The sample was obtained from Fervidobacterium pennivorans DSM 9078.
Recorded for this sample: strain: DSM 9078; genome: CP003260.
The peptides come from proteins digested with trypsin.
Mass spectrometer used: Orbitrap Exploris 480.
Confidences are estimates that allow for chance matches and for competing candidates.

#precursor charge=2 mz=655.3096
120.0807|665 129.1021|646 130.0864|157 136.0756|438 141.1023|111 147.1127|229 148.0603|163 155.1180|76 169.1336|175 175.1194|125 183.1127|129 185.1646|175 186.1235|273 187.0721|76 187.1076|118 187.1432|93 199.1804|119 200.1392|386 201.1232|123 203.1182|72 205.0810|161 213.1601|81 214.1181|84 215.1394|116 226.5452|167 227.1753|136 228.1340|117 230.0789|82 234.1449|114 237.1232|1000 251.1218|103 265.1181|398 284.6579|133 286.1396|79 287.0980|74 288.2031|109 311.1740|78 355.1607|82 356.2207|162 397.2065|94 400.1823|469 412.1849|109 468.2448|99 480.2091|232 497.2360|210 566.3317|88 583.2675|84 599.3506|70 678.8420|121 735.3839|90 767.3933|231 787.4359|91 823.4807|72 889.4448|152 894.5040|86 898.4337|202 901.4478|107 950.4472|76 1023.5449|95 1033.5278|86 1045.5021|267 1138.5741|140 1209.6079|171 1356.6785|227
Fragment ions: [(147.1127, "y1 +K"), (234.1449, "y2 +S"), (397.2065, "y3 +Y"), (468.2448, "y4 +A"), (583.2675, "y5 +D"), (767.3933, "y7 +LA"), (898.4337, "y8 +M"), (1045.5021, "y9 +F"), (265.1181, "b2 +TY"), (412.1849, "b3 +F"), (129.1021, "y1-H2O"), (130.0864, "y1-NH3"), (237.1232, "a2"), (120.0807, "immonium F"), (136.0756, "immonium Y")]
Top candidate: TYFMLADAYSK, 0.99
Mods: none; Calculated mass: 1308.6060 Da; Share of listed intensity explained: 42%; Bonds covered: 8 of 10; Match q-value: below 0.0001; Source protein: Tetratricopeptide repeat protein (Ferpe_1288, H9UCX5); Location: 202-212; Observed mass: 1308.605 Da; Cleavage: one end was not made by the enzyme; Residues the ladder does not order: T1-Y2, L5-A6